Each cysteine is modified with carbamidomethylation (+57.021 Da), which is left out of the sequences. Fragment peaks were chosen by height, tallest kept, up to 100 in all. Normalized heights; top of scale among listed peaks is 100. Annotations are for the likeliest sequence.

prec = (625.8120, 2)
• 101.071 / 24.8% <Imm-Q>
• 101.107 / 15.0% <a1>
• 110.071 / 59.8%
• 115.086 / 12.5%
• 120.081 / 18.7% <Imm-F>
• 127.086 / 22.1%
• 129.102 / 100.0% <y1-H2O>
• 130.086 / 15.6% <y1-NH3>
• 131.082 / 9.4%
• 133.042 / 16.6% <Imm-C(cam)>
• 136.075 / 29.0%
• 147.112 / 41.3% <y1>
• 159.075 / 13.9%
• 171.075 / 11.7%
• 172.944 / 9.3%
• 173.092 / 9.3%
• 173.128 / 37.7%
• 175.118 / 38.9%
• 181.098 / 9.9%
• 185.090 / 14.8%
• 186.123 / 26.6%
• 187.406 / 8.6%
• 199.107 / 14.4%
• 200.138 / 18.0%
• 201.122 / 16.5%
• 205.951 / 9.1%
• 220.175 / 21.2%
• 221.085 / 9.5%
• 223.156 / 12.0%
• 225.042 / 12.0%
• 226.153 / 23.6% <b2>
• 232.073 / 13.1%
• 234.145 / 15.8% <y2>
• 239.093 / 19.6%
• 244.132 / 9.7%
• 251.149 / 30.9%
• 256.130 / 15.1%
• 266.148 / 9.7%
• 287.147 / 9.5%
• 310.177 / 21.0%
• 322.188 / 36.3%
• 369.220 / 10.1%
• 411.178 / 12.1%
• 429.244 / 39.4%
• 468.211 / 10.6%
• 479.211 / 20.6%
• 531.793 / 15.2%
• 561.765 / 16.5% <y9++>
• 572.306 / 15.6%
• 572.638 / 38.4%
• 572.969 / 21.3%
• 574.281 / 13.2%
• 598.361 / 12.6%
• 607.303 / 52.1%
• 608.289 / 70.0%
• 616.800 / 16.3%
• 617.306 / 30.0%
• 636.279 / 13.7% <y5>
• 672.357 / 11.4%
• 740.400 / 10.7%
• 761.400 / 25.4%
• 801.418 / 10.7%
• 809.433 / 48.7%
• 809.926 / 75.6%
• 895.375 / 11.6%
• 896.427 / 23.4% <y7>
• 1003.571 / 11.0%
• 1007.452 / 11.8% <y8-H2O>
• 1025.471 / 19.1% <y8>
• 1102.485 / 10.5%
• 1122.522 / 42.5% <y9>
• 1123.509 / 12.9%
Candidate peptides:
- KPEFINCQSK (almost certain)
Chemical formula: C54H87N15O17S; Explained intensity: 25%; Precursor neutral mass: 1249.609 Da; Residues the ladder does not order: F4-I5, N6-Q8

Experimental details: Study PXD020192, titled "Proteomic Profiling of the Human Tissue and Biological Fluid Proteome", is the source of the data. In terms of species, the sample is from Homo sapiens. Experimental condition: material: frontal cortex; clinical group: normal. The sample was digested using trypsin. Measured on Q Exactive HF (HCD).